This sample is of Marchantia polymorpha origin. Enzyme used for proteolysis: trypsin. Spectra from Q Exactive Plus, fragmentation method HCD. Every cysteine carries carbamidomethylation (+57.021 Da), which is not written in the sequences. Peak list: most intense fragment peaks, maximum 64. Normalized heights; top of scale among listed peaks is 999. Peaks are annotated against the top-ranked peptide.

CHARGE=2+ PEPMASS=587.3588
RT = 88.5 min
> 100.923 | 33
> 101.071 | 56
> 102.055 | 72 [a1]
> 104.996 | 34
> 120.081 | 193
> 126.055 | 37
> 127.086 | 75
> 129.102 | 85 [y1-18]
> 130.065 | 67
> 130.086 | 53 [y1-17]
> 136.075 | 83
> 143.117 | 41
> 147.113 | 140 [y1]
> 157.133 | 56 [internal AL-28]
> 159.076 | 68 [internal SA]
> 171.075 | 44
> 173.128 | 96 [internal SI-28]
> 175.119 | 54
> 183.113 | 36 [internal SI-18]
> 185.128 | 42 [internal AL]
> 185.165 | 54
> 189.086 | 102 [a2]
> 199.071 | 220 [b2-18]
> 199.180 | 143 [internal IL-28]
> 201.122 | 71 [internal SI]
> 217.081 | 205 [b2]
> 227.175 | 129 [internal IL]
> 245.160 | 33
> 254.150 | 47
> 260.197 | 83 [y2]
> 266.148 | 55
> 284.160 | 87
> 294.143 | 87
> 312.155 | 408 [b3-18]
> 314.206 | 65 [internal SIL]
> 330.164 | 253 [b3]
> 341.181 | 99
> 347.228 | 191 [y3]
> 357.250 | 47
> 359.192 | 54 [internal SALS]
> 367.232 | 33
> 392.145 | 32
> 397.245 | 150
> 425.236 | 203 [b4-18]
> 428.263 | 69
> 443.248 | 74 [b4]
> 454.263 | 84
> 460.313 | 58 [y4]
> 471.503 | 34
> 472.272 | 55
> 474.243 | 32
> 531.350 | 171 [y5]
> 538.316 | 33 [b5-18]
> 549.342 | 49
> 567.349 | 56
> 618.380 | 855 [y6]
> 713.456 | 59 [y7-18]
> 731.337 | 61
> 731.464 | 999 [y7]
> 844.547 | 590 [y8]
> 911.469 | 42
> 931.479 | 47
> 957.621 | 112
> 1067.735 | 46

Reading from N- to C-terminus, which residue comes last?
That is lysine (K).

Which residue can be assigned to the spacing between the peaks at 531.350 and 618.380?
Measured gap 87.030 versus residue mass 87.032: a match to serine (S).

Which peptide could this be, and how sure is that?
ESILLSALSLK (99%)

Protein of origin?
Uncharacterized protein (AXG93_3556s1030, A0A176WJB8), residues 747 to 757.

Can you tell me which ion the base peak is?
The peak at m/z 731.464 is assigned to y7, which represents the last 7 residues (LSALSLK), charge 1+.

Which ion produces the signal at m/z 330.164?
Ion: b3. m/z: 330.164. Corresponds to the first 3 residues (ESI), charge 1+.

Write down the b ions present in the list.
b2, b3 and b4.